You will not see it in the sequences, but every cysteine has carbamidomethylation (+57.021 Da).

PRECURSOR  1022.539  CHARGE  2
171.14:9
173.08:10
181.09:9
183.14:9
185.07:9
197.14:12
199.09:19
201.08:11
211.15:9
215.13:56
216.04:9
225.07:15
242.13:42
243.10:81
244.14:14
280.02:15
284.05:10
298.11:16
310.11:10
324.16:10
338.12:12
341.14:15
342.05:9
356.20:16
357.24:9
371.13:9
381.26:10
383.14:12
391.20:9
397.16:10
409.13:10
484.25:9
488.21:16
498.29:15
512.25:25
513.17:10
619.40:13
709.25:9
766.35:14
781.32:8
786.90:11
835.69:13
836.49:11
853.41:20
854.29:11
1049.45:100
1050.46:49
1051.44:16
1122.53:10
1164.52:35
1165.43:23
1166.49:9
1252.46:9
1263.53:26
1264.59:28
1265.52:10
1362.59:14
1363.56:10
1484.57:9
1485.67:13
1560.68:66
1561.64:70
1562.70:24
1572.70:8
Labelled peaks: 341.14: y2, 488.21: y3, 619.40: y4, 766.35: y5, 853.41: y6, 1049.45: y8, 1164.52: y9, 1263.53: y10, 1362.59: y11, 1560.68: y13, 243.10: b2, 356.20: b3, 484.25: b4, 781.32: b7, 324.16: y2-NH3, 225.07: b2-H2O, 338.12: b3-H2O, 215.13: a2, 854.29: y6 iso1, 1050.46: y8 iso1, 1165.43: y9 iso1, 1363.56: y11 iso1, 1561.64: y13 iso1
Call: EIIQPTVVDPVSFMFWK[+8.0142]
Confidence: 0.99
Intensity explained: 57%
From protein: Methylenetetrahydrofolate reductase (NADPH) (MTHFR, P42898)
Location: 568-584
Taxon: Homo sapiens

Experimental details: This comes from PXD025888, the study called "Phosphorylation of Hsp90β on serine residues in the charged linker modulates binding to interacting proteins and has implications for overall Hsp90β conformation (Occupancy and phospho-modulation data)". The sample was prepared from Homo sapiens. The instrument was Orbitrap Fusion. MS2 resolution: low (0.5 m/z tolerance).